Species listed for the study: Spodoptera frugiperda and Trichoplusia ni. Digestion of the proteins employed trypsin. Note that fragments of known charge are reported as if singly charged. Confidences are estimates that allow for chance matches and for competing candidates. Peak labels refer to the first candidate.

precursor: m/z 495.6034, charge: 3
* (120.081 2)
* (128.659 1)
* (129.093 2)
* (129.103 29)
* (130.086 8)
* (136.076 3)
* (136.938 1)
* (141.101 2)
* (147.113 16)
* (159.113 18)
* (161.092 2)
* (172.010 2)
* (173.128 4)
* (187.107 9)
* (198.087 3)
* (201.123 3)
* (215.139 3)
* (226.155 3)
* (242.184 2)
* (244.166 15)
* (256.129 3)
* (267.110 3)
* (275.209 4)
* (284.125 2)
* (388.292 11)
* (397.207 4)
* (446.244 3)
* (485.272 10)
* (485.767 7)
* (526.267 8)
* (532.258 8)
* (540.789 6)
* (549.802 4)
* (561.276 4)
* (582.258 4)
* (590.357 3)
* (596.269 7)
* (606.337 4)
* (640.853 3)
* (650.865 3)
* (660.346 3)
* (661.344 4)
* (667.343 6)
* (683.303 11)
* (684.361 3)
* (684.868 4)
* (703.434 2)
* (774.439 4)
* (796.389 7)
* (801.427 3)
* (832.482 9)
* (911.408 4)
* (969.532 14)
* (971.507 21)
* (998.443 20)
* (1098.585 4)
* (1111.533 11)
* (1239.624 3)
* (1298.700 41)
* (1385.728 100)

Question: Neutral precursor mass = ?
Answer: The neutral mass is 1483.788 Da, from (m/z − 1.00728) × 3.

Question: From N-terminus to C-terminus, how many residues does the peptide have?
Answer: The peptide is 13 residues long.

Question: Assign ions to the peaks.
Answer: 147.113 = y1 | 275.209 = y2 | 388.292 = y3 | 590.357 = y5 | 703.434 = y6 | 832.482 = y7 | 969.532 = y8 | 485.272 = y8++ | 1098.585 = y9 | 549.802 = y9++ | 606.337 = y10++ | 1298.700 = y11 | 1385.728 = y12 | 187.107 = b2 | 129.103 = y1-H2O | 130.086 = y1-NH3 | 540.789 = y9-H2O++ | 640.853 = y11-H2O++ | 684.361 = y12-H2O++ | 256.129 = b3-H2O | 661.344 = b12-NH3++ | 159.113 = a2 | 173.128 = int. SL-CO | 201.123 = int. SL | 267.110 = int. EH | 684.868 = y12-H2O++ iso1

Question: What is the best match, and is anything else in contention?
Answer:
- VSSLEHEISDLKK, probability 99%